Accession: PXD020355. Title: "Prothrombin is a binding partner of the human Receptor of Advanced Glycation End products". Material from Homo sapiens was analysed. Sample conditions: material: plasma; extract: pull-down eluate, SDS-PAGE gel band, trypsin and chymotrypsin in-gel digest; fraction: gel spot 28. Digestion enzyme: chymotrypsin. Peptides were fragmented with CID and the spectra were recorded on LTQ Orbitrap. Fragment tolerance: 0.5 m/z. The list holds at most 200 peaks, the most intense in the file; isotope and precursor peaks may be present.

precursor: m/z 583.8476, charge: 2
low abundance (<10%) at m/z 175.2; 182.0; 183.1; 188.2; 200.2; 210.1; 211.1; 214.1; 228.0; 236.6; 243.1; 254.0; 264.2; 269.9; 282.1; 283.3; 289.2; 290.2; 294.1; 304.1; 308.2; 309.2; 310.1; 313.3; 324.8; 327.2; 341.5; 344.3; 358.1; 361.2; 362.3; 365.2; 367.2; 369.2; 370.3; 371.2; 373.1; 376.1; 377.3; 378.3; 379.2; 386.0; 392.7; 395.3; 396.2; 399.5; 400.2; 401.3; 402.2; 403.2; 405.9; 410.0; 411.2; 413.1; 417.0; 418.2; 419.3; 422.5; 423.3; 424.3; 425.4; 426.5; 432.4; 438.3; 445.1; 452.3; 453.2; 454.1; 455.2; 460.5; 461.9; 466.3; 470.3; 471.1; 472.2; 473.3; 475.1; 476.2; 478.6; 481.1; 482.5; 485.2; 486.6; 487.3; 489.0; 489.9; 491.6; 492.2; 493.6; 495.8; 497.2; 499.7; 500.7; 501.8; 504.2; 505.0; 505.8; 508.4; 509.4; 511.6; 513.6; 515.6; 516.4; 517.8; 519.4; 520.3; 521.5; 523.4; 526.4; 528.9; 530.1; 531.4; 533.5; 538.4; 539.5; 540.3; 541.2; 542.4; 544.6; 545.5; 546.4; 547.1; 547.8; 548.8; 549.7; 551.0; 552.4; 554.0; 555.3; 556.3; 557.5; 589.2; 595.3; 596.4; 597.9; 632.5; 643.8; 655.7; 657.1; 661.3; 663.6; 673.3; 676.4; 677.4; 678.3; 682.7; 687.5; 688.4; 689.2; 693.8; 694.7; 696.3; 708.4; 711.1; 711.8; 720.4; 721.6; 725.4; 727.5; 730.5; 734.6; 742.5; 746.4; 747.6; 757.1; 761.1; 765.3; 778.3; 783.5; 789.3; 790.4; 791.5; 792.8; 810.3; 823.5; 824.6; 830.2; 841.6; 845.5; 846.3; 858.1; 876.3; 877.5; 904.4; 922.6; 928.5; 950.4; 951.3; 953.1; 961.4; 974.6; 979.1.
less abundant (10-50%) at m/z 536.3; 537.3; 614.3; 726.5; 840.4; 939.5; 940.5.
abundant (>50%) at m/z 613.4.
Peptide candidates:
1. QVVNLPIVER (confidence 50%)
2. QVVNLPLVER (confidence 50%)
Precursor neutral mass: 1165.681 Da
Annotated peaks for the first candidate:
304.1	y2
403.2	y3
516.4	y4
613.4	y5
726.5	y6
840.4	y7
939.5	y8
228.0	b2
327.2	b3
595.3	y5-H2O
708.4	y6-H2O
210.1	b2-H2O
309.2	b3-H2O
423.3	b4-H2O
424.3	b4-NH3
536.3	b5-H2O
537.3	b5-NH3
974.6	b9-H2O
200.2	a2
425.4	b4-NH3 iso1
538.4	b5-NH3 iso1
614.3	y5 iso1
727.5	y6 iso1
841.6	y7 iso1
940.5	y8 iso1